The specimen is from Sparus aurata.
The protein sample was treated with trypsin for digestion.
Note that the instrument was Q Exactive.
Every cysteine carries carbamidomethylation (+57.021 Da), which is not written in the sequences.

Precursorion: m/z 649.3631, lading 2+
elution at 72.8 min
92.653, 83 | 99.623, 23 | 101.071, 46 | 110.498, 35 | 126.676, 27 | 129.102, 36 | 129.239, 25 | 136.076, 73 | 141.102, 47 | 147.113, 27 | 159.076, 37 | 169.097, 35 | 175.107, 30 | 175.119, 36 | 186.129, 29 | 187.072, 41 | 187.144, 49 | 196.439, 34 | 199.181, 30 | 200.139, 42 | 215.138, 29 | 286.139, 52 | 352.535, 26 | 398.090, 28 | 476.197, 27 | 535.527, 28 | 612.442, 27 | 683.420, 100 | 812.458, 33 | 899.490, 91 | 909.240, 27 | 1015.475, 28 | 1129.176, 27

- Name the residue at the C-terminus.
  The residue is arginine (R).

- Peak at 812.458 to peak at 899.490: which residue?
  A difference of 87.032 is observed; it matches serine (S), residue mass 87.032.

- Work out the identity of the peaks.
  101.07,imm. Q
159.08,a2
175.12,y1
187.07,b2
286.14,b3
683.42,y6
812.46,y7
899.49,y8

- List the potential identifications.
  DAVLSEPAIQVR (90%)

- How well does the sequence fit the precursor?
  Against the calculated m/z of 649.3592, the error is +6.1 ppm.